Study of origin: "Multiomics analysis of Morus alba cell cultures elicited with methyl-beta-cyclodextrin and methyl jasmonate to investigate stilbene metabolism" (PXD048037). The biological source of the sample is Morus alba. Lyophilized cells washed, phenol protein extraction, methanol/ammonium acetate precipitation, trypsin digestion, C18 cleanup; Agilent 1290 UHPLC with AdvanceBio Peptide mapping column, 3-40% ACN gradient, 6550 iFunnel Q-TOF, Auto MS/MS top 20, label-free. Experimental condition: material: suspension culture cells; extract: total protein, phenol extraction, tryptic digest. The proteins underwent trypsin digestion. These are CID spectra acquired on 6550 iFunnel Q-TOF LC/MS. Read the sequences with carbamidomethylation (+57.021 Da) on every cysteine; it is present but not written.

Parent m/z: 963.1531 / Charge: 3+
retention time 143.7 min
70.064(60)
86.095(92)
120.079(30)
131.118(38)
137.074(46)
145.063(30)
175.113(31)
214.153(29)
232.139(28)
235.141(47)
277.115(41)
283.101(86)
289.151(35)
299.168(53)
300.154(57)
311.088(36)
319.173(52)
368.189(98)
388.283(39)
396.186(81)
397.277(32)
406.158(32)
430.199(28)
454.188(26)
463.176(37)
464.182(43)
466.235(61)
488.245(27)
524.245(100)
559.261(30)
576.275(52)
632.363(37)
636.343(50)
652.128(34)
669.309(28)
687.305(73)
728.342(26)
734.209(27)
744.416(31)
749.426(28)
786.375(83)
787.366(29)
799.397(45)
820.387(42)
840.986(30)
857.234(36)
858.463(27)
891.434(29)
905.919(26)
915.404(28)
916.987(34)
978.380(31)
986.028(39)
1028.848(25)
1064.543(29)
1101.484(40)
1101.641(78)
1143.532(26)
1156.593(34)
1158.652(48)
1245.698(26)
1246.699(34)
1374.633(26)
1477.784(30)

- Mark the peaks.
  232.139 y2, 319.173 y3, 466.235 y4, 636.343 y6, 749.426 y7, 1101.641 y11, 1158.652 y12, 1245.698 y13, 744.416 y15++, 283.101 b3, 396.186 b4, 524.245 b5, 687.305 b6, 786.375 b7, 915.404 b8, 1143.532 b10, 669.309 b6-H2O, 368.189 a4, 300.154 int(DIA), 397.277 int(LIGL), 70.064 Imm-P, 86.095 Imm-L/I, 120.079 Imm-F, 1246.699 y13 iso1

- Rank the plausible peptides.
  {"[Gln->pyro-Glu]-QGNIQYVEDIAEGLESGPAALIGLFSGR": "99%"}

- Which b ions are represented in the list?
  b3, b4, b5, b6, b7, b8 and b10.